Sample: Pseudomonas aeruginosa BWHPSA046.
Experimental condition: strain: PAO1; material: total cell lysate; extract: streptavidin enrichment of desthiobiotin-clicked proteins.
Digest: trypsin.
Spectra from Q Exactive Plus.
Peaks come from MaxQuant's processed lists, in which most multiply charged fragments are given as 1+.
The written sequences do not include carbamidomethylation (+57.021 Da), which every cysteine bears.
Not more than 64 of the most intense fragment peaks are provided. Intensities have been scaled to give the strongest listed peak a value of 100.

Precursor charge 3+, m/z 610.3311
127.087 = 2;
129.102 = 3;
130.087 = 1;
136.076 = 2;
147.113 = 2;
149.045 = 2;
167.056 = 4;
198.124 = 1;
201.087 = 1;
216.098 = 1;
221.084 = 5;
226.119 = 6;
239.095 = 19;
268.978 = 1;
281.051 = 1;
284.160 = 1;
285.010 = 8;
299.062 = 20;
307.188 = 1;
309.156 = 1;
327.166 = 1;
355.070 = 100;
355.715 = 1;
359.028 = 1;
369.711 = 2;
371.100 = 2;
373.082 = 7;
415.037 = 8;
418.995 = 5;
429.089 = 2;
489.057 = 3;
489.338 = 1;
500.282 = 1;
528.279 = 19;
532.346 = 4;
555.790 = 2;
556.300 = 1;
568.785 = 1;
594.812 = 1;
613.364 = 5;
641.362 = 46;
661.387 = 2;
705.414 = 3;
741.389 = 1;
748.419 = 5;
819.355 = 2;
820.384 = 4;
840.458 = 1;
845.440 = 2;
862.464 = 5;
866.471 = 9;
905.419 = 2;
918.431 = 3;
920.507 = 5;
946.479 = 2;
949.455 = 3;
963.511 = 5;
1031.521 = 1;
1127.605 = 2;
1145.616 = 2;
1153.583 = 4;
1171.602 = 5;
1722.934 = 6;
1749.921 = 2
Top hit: LREEIPQTNSETK(carb)IK
Match confidence: 0.90
Modified residues: carbamylation on K13 | Elemental formula: C77H133N23O28 | Theoretical neutral mass: 1827.9690 Da | Matched intensity: 33% | Organism: Pseudomonas aeruginosa | Neutral mass: 1827.971 Da | Stretches of unproven order: L1-E4, T12-I14
Peak annotations:
m/z 147.113: y1
m/z 532.346: y4
m/z 661.387: y5
m/z 748.419: y6
m/z 862.464: y7
m/z 963.511: y8
m/z 594.812: y10^2+
m/z 528.279: b4
m/z 641.362: b5
m/z 369.711: b6^2+
m/z 866.471: b7
m/z 129.102: y1-H2O
m/z 130.087: y1-NH3
m/z 845.440: y7-NH3
m/z 946.479: y8-NH3
m/z 1171.602: y10-NH3
m/z 127.087: b2-NH3^2+
m/z 500.282: a4
m/z 613.364: a5
m/z 309.156: internal PQT-H2O
m/z 327.166: internal PQT